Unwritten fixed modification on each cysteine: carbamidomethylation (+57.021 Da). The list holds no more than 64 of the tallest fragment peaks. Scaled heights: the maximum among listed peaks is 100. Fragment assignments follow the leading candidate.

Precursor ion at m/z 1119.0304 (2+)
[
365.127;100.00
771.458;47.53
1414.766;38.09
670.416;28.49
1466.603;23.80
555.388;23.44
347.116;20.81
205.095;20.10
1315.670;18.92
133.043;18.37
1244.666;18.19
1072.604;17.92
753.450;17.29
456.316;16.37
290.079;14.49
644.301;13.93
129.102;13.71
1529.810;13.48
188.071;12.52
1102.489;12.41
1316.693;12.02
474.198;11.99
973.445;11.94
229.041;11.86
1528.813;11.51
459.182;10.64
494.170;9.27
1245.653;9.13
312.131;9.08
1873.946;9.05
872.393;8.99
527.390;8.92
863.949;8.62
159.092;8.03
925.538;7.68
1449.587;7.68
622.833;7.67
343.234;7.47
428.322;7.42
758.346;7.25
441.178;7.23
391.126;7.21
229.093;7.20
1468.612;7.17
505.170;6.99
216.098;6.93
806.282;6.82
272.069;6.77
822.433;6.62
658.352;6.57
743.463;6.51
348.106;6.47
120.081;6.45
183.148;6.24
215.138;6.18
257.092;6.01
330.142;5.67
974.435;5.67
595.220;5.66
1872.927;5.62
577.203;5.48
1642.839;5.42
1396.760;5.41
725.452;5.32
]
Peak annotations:
205.095 y1 +W
365.127 y2 +C
494.170 y3 +E
595.220 y4 +T
1466.603 y13
343.234 b3 +KLT
456.316 b4 +I
555.388 b5 +V
670.416 b6 +D
771.458 b7 +T
925.538 b9 +PG
1072.604 b10 +F
1244.666 b12 +GD
622.833 b12++
1315.670 b13 +A
658.352 b13++
1414.766 b14 +V
1528.813 b15 +N
1642.839 b16 +N
1872.927 b18 +TE
347.116 y2-H2O
577.203 y4-H2O
806.282 y6-NH3
1449.587 y13-NH3
753.450 b7-H2O
1396.760 b14-H2O
863.949 b17-NH3++
428.322 a4
527.390 a5
743.463 a7
215.138 int. LT
216.098 int. NT
229.093 int. NN
272.069 int. EC-H2O
290.079 int. EC
312.131 int. NNT-H2O
330.142 int. NNT
391.126 int. TEC
459.182 int. NNTE
474.198 int. PGFGD
505.170 int. NTEC
120.081 Imm-F
133.043 Imm-C(cam)
159.092 Imm-W
1529.810 b15 isotope
1873.946 b18 isotope
Top hit: KLTIVDTPGFGDAVNNTECW
Estimated probability: 0.99
Molecular formula: C98H149N25O33S | Bond coverage: 15 of 19 | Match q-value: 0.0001 | Organism: Homo sapiens | Neutral mass: 2236.046 Da

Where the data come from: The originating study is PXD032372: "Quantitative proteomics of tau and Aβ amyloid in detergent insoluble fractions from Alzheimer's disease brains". Sample organism: Homo sapiens. Sample conditions: material: frontal cortex; clinical group: Alzheimer's disease. The proteins were cleaved with Lys-N. Instrument: Orbitrap Eclipse; fragmentation: HCD.